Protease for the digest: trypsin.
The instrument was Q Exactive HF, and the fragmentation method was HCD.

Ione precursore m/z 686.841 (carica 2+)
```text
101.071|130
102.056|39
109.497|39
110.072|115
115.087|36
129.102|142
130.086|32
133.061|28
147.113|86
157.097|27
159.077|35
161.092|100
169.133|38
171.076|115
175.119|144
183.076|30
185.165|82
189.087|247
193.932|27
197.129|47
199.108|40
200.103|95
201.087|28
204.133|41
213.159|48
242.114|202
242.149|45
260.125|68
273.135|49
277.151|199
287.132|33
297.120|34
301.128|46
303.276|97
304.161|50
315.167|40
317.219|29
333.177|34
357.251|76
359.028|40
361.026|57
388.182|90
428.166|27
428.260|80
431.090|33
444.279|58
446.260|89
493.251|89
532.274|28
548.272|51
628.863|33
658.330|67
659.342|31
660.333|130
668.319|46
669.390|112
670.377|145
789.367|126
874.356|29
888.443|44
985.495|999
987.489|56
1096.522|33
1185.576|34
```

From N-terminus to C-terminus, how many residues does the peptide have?
It has 13 residues.

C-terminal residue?
R = arginine.

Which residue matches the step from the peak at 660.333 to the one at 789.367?
The gap amounts to 129.034; the matching residue is glutamate (E) at residue mass 129.043.

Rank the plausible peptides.
TSAQPVEGAVEER
Confidence in the match: secure

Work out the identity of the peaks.
175.119: y1
304.161: y2
532.274: y4
660.333: y6
789.367: y7
888.443: y8
985.495: y9
493.251: y9^2
189.087: b2
260.125: b3
388.182: b4
287.132: y2-NH3
1096.522: y10-NH3
548.272: y10-H2O^2
171.076: b2-H2O
242.114: b3-H2O
161.092: a2
159.077: int SA
169.133: int PV-CO
197.129: int PV
200.103: int AQ
101.071: Q immonium
102.056: E immonium

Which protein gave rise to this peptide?
Regulating synaptic membrane exocytosis protein 1 (RIMS1, Q86UR5), residues 296 to 308.

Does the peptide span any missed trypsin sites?
No site was missed.

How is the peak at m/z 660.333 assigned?
Ion y6 is the peak at m/z 660.333: the last 6 residues (GAVEER), charge 1+.

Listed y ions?
y1, y2, y4, y6, y7, y8 and y9.